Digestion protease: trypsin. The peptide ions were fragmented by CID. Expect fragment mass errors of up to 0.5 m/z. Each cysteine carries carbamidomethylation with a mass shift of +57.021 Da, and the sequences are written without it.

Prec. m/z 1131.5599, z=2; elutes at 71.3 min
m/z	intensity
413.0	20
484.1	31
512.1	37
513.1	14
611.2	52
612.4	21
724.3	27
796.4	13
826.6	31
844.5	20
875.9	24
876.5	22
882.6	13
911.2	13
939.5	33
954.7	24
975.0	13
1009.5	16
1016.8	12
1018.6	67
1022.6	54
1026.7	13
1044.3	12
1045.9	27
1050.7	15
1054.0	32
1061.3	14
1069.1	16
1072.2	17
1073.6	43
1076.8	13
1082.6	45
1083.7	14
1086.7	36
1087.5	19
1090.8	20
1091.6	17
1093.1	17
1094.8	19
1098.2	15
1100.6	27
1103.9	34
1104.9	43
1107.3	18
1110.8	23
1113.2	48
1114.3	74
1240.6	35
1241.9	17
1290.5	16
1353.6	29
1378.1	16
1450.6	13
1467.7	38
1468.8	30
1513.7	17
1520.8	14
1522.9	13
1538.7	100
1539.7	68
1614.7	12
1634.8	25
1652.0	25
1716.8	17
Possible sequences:
#1 (-17.03)-QDEGVVIANLDADKYTSLAEK (0.99)
Modified residues: cyclisation to pyroglutamate on the N-terminus | Monoisotopic mass: 2261.1063 Da | Mass error: -0.5 ppm | Intensity explained: 46% | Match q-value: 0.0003 | Precursor neutral mass: 2261.105 Da | Order not fixed by the main ion series: Q1-D2, E3-G4, D11-D13, K14-Y15, T16-K21
Labelled peaks: 1538.7 y14; 1539.7 y14 M+1; 1018.6 y19^2+; 1022.6 b10; 611.2 b6; 1467.7 y13; 512.1 b5; 1240.6 y11; 939.5 y8; 484.1 a5; 826.6 y15^2+; 1468.8 y13 M+1; 1353.6 y12; 724.3 b7; 1652.0 y15; 1634.8 y15-NH3; 875.9 y16^2+; 413.0 b4; 513.1 b5 M+1; 1520.8 y14-H2O; 1450.6 y13-NH3; 1614.7 b15